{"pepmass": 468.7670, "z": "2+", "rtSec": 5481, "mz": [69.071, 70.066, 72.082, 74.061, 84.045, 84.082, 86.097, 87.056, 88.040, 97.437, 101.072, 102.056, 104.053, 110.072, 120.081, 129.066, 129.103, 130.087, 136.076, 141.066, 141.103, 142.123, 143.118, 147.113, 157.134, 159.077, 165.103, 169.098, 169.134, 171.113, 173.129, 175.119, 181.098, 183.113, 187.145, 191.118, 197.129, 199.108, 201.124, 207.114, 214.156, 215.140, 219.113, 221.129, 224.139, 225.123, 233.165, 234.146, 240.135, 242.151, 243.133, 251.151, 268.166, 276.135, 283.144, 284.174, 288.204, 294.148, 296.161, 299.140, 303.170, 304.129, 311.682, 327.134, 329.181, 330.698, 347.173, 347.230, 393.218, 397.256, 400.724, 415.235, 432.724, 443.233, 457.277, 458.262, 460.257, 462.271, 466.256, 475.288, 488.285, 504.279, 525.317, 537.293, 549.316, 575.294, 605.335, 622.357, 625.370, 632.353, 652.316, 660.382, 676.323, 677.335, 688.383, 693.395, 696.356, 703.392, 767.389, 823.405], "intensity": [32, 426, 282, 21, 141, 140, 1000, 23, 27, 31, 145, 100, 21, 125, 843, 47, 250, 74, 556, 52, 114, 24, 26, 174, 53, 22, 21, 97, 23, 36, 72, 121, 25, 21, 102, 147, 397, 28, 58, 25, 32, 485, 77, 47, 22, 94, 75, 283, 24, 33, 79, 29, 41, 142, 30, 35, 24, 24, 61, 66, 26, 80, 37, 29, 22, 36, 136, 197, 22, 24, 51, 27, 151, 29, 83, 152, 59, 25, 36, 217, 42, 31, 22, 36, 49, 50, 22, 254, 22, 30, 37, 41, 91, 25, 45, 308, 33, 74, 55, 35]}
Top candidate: ELAFQISK as its M+1 isotope (90%); alternatively SLQNFSLK (5%)
Modified residues: none; Theoretical neutral mass: 934.5124 Da; Share of listed intensity explained: 58%; Measured neutral mass: 935.519 Da (M+1 peak)
Ion assignments (first sequence): y1+ = 147.113, y2+ = 234.146, y3+ = 347.230, y4+ = 475.288, y5+ = 622.357, y5++ = 311.682, y6+ = 693.395, b2+ = 243.133, y1-H2O+ = 129.103, y1-NH3+ = 130.087, y4-H2O+ = 457.277, y4-NH3+ = 458.262, y5-NH3+ = 605.335, y5-NH3++ = 303.170, b2-H2O+ = 225.123, b3-H2O+ = 296.161, b4-H2O+ = 443.233, a1+ = 102.056, a2+ = 215.140, int(IS-CO) = 173.129, int(IS-H2O) = 183.113, int(AF-CO) = 191.118, int(IS) = 201.124, int(QI-CO) = 214.156, int(AF) = 219.113, int(QI) = 242.151, int(FQ) = 276.135, int(QIS) = 329.181, int(AFQ) = 347.173, int(LAFQ) = 460.257, immonium E-H2O = 84.045, immonium K-NH3 = 84.082, immonium L/I = 86.097, immonium Q = 101.072, immonium F = 120.081

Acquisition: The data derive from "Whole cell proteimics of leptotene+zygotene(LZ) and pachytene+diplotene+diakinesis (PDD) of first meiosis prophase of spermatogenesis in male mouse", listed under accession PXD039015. Sample source (organism): Mus musculus. Digest: trypsin. Spectra were recorded on Q Exactive Plus using HCD fragmentation.